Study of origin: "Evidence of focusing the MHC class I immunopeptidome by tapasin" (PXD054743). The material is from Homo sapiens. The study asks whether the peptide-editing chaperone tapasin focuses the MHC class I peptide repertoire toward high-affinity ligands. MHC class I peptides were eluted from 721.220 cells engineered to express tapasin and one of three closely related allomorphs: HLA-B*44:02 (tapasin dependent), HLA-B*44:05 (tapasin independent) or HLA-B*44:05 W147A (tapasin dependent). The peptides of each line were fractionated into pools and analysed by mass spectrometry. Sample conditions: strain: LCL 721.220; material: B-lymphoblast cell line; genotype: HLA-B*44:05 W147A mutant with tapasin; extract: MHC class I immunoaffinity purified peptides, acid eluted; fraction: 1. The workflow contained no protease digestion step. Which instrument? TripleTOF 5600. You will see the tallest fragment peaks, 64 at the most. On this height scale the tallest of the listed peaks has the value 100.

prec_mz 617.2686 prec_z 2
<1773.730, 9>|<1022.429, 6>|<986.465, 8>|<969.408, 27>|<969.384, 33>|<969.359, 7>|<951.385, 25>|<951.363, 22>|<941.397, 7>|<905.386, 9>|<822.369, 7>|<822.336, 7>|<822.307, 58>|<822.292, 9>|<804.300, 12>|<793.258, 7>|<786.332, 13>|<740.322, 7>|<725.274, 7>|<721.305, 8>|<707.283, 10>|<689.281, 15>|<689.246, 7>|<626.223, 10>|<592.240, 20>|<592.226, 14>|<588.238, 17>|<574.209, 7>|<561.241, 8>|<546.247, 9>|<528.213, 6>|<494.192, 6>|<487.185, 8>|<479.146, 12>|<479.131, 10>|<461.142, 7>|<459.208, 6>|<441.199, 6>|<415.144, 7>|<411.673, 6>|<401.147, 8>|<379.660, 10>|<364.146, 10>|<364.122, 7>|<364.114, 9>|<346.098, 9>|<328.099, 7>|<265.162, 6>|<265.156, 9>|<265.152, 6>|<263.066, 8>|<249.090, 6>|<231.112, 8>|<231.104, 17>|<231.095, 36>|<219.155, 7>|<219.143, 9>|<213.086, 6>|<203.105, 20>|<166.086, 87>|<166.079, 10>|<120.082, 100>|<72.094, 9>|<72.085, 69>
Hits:
#1 TELDM(ox)TDFVF [0.99]
Modified residues: oxidation on M5; Mass error: -3.6 ppm; Backbone bonds with an ion: 6 of 9; Precursor neutral mass: 1232.523 Da
Assigned peaks:
<1773.730, 9> <unknown>|<1022.429, 6> <unknown>|<986.465, 8> <unknown>|<969.408, 27> <unknown>|<969.384, 33> <b8+>|<969.359, 7> <unknown>|<951.385, 25> <b8-H2O+>|<951.363, 22> <unknown>|<941.397, 7> <unknown>|<905.386, 9> <b8-CH4SO+>|<822.369, 7> <unknown>|<822.336, 7> <unknown>|<822.307, 58> <b7+>|<822.292, 9> <unknown>|<804.300, 12> <b7-H2O+>|<793.258, 7> <unknown>|<786.332, 13> <unknown>|<740.322, 7> <unknown>|<725.274, 7> <unknown>|<721.305, 8> <unknown>|<707.283, 10> <b6+>|<689.281, 15> <b6-H2O+>|<689.246, 7> <unknown>|<626.223, 10> <unknown>|<592.240, 20> <unknown>|<592.226, 14> <unknown>|<588.238, 17> <b5-H2O+>|<574.209, 7> <unknown>|<561.241, 8> <unknown>|<546.247, 9> <unknown>|<528.213, 6> <unknown>|<494.192, 6> <unknown>|<487.185, 8> <unknown>|<479.146, 12> <int. DM(ox)TD>|<479.131, 10> <unknown>|<461.142, 7> <unknown>|<459.208, 6> <b4+>|<441.199, 6> <b4-H2O+>|<415.144, 7> <unknown>|<411.673, 6> <unknown>|<401.147, 8> <unknown>|<379.660, 10> <unknown>|<364.146, 10> <int. TDF>|<364.122, 7> <unknown>|<364.114, 9> <int. DM(ox)T>|<346.098, 9> <unknown>|<328.099, 7> <unknown>|<265.162, 6> <unknown>|<265.156, 9> <y2+>|<265.152, 6> <unknown>|<263.066, 8> <unknown>|<249.090, 6> <int. M(ox)T>|<231.112, 8> <unknown>|<231.104, 17> <unknown>|<231.095, 36> <b2+>|<219.155, 7> <unknown>|<219.143, 9> <unknown>|<213.086, 6> <b2-H2O+>|<203.105, 20> <a2+>|<166.086, 87> <y1+>|<166.079, 10> <unknown>|<120.082, 100> <imm(F)>|<72.094, 9> <unknown>|<72.085, 69> <unknown>